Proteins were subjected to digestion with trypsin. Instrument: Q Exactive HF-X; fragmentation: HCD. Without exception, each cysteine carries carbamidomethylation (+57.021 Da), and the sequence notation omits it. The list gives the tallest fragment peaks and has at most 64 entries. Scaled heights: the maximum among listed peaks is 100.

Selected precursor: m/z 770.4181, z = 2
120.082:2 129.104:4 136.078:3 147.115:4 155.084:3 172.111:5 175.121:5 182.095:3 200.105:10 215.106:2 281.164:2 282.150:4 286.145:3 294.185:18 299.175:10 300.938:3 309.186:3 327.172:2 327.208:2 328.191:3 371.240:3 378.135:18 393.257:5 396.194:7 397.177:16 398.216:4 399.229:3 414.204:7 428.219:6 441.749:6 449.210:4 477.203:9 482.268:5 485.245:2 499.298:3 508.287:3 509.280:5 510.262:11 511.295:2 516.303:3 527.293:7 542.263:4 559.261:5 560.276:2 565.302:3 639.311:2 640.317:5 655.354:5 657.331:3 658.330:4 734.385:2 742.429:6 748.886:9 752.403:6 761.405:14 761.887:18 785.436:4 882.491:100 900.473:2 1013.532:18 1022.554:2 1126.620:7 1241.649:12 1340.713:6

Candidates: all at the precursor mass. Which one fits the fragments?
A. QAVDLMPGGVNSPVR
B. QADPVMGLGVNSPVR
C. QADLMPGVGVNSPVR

The answer is A, QAVDLMPGGVNSPVR. b and y ions matched: 14 for A, 4 for B and 6 for C.

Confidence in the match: fairly confident
Ions assigned: 175.121 (y1) | 371.240 (y3) | 785.436 (y8) | 882.491 (y9) | 441.749 (y9²⁺) | 1013.532 (y10) | 1126.620 (y11) | 1241.649 (y12) | 1340.713 (y13) | 200.105 (b2) | 299.175 (b3) | 414.204 (b4) | 527.293 (b5) | 658.330 (b6) | 182.095 (b2-H2O) | 281.164 (b3-H2O) | 282.150 (b3-NH3) | 396.194 (b4-H2O) | 397.177 (b4-NH3) | 509.280 (b5-H2O) | 510.262 (b5-NH3) | 640.317 (b6-H2O) | 172.111 (a2) | 761.405 (p-H2O²⁺) | 155.084 (int PG) | 215.106 (int VD) | 286.145 (int AVD) | 328.191 (int VDL) | 399.229 (int AVDL)